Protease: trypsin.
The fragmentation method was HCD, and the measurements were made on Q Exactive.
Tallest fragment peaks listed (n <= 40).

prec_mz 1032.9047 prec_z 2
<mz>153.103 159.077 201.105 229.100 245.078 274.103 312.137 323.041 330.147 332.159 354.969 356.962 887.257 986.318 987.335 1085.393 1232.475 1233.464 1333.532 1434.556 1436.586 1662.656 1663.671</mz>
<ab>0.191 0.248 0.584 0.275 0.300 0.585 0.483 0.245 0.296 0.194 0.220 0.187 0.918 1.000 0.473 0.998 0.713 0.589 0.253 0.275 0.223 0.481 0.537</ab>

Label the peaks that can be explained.
887.257 -> y7 | 986.318 -> y8 | 1085.393 -> y9 | 1232.475 -> y10 | 1333.532 -> y11 | 1434.556 -> y12 | 1662.656 -> y14 | 159.077 -> b2 | 274.103 -> b3 | 201.105 -> internal-PM-28 | 229.100 -> internal-PM | 245.078 -> internal-DE | 312.137 -> internal-PMT-18 | 330.147 -> internal-PMT | 1663.671 -> y14+i

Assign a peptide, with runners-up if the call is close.
SADEPMTTFVVC(mmts)NEC(mmts)GNR, almost certain